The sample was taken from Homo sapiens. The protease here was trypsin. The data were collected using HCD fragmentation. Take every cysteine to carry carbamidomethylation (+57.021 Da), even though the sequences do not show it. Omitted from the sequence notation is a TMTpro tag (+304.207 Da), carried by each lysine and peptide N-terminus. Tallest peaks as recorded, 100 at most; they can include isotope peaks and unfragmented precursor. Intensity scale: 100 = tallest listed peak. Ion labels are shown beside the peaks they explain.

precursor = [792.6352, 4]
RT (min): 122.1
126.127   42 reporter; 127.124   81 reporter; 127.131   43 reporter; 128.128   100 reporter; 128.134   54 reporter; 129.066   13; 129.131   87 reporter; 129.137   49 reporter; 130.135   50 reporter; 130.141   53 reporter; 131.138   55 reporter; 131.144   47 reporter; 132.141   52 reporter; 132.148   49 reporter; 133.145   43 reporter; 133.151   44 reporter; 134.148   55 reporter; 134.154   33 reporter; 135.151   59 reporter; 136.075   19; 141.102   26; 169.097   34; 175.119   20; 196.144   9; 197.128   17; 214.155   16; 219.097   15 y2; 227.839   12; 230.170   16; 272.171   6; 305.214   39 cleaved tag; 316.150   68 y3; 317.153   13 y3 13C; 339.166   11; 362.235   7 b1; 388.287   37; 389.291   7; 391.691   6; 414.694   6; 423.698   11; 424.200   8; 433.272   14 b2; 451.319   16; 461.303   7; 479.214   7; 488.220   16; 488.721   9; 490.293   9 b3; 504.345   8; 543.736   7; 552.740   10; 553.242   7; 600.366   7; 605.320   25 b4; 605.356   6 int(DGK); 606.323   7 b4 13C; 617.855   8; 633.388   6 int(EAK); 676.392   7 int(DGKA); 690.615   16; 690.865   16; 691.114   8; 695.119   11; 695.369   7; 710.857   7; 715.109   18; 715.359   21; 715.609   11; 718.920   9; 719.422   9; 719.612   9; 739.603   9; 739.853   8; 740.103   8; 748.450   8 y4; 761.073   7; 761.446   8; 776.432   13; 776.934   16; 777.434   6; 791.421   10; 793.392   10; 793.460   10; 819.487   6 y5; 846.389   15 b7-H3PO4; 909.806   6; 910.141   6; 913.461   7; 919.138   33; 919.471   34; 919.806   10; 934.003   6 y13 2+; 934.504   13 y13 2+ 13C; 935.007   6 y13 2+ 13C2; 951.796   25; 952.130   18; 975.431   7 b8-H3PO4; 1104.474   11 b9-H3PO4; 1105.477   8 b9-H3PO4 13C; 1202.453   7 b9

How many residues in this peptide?
23 residues long.

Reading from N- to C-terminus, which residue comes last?
Glutamate, symbol E.

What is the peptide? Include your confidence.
{"GAGDGS[Phospho]DEEVDGKADGAEAKPAE": "99%"}

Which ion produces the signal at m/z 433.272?
What appears at m/z 433.272 is b2, namely the first 2 residues (GA), charge 1+.

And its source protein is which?
Myosin-9 (MYH9, P35579), residues 1938 to 1960.